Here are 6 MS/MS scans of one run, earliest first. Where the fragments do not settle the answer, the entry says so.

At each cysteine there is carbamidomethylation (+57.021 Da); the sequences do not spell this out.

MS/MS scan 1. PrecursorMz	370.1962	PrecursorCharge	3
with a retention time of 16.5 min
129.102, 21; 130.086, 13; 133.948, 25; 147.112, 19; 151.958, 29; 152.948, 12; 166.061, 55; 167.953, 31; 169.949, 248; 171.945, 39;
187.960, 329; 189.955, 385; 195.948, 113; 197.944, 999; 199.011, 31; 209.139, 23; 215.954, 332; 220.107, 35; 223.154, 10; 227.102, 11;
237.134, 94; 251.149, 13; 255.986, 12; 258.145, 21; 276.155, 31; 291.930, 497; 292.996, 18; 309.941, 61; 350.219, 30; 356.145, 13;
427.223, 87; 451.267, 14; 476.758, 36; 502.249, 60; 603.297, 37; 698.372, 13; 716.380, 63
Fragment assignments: none made
Best hit: unknown

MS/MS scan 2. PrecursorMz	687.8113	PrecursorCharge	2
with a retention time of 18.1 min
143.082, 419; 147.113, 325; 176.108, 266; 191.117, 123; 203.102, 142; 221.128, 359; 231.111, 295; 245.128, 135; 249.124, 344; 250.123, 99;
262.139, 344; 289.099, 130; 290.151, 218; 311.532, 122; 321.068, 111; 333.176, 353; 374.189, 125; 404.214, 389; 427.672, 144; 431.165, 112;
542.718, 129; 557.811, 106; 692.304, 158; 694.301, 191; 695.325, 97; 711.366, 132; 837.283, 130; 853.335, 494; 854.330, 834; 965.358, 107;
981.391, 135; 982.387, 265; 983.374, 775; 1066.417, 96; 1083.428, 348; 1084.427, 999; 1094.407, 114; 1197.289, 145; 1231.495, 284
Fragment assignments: none made
Best hit: unknown

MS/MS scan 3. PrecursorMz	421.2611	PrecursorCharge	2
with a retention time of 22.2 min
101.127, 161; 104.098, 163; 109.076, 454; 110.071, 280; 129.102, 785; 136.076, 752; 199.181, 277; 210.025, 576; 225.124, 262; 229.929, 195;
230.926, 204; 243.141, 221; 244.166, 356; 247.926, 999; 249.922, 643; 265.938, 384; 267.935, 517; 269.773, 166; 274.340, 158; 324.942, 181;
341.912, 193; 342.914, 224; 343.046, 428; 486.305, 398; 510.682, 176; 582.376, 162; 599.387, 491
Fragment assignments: none made
Best hit: unidentified

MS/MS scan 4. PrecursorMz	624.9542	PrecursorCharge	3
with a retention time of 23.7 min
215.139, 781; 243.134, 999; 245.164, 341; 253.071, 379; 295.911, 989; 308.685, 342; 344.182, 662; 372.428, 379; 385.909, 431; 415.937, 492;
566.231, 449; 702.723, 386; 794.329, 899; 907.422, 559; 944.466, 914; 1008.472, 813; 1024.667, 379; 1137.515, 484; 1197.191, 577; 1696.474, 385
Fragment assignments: none made
Best hit: not identified

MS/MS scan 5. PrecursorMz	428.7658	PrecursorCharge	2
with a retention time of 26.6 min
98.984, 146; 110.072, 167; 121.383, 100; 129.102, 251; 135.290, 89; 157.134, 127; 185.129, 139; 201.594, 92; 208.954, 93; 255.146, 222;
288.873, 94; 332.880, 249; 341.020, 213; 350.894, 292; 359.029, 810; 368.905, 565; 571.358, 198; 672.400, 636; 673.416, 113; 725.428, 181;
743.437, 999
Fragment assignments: none made
Best hit: unknown

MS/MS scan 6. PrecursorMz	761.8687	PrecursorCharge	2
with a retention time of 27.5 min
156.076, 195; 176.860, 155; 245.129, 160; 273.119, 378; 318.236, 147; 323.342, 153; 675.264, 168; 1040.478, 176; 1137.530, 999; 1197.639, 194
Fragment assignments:
- y8+, 1040.478
- y9+ +P, 1137.530
- b3+ +ASN, 273.119
- a3+, 245.129
Best hit: ASNLPYNNETMIR
Posterior probability: 90%
Next best: none close
PTMs: none; Chemical formula: C64H103N19O22S; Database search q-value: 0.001

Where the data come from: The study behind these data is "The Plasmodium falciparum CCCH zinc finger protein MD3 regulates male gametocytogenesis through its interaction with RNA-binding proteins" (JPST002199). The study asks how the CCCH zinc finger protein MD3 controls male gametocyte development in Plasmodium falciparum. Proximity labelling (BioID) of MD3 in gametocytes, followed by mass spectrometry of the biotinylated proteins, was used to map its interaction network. Experimental condition: organism: Plasmodium falciparum. The digest was prepared with trypsin. Acquired with HCD fragmentation.